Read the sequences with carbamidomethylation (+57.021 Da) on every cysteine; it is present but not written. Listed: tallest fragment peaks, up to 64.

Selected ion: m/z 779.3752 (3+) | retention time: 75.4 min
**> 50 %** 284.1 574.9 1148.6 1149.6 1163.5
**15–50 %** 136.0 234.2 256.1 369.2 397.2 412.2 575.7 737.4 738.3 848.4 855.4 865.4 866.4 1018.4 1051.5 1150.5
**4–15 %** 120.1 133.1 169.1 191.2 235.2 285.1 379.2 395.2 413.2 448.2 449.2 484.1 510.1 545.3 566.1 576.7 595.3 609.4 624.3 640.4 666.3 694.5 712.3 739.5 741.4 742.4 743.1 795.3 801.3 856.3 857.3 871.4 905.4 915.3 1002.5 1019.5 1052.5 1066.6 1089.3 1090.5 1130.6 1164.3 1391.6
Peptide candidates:
1. AFCSFQ[Deamidated]IYAVPWQGTMTLSK (95%)
Modifications: deamidation on Q6
Molecular formula: C108H158N24O30S2
Calculated monoisotopic mass: 2335.1017 Da
Mass error: +0.9 ppm
Cleavages seen: 11 of 19
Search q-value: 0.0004
Protein's organism: Homo sapiens
Order not fixed by the main ion series: A1-C3, S4-Q6, G14-M16, T17-L18, S19-K20
Peak annotations: 120.1 F immonium; 136.0 Y immonium; 234.2 y2; 369.2 y7++; 379.2 b3; 448.2 y4; 574.9 y10++; 624.3 y11++; 737.4 y7; 738.3 y7 iso1; 741.4 y13++; 742.4 b6; 848.4 y8-NH3; 855.4 b7; 856.3 b7 iso1; 865.4 y8; 1018.4 b8; 1019.5 b8 iso1; 1051.5 y9; 1052.5 y9 iso1; 1089.3 b9; 1090.5 b9 iso1; 1148.6 y10; 1149.6 y10 iso1

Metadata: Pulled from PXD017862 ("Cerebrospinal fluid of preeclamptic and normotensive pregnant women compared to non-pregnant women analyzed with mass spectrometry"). Sampled organism(s): Homo sapiens. Cleavage enzyme: trypsin. Measured on Orbitrap Fusion Lumos (HCD). Fragment tolerance: 0.5 m/z.